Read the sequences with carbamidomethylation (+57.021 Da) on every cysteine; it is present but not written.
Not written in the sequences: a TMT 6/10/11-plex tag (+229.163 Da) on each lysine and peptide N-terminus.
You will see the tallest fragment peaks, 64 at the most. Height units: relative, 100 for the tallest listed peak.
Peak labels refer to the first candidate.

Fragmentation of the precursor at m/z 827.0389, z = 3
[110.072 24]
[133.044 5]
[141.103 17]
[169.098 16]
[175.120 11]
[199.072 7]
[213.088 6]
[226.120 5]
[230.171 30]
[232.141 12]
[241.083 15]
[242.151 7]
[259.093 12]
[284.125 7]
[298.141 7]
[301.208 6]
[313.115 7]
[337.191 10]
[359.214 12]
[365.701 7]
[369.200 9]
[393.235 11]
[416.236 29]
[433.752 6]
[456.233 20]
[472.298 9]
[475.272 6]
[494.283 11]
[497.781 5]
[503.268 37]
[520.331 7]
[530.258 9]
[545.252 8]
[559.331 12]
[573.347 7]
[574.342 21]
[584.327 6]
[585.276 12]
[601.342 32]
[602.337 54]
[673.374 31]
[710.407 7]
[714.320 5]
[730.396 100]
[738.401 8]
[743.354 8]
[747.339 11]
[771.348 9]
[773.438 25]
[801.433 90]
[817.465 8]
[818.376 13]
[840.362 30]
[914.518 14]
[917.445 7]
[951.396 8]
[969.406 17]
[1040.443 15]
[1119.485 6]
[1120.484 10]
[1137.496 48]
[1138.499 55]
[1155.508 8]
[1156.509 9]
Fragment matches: y_1 +R (175.120); y_2 +G (232.141); y_3 +H (369.200); y_4 +S (456.233); y_5 +E (585.276); y_6 +Q(deam) (714.320); b_1 +A (301.208); b_2 +D (416.236); b_3 +S (503.268); b_4 +V (602.337); b_5 +A (673.374); b_6 +G (730.396); b_7 +A (801.433); b_8 +I (914.518); y_8-98 (840.362); y_9-98 (969.406); y_10-98 (1040.443); y_11-98 (1137.496); b_4-18 (584.327); a_3 (475.272); a_4 (574.342); a_7 (773.438); int PA-28 (141.103); int PA (169.098); int DP (213.088); int Q(deam)E-18 (241.083); int IQ (242.151); int Q(deam)E (259.093); int DPA (284.125); int PAE (298.141); Imm-H (110.072); tag ion (230.171); y_11-98 iso1 (1138.499)
Call: ADSVAGAIQSDPAEGS(ph)Q(deam)ESHGR
Posterior probability: 0.99
PTMs: phosphorylation on S16 and deamidation on Q17
Elemental formula: C94[13C]4H157N29[15N]O43P
Explained intensity: 74%
Cleavages seen: 14 of 21
Protein match: Receptor-type tyrosine-protein phosphatase N2 (Ptprn2, P80560)
Protein positions: 324-345
Organism: Mus musculus

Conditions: The sample was prepared from Mus musculus. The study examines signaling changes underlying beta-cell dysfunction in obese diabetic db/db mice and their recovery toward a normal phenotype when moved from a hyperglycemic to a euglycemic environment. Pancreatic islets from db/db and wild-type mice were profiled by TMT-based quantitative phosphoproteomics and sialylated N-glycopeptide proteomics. Recorded for this sample: strain: C57BL/6J; material: pancreatic islets.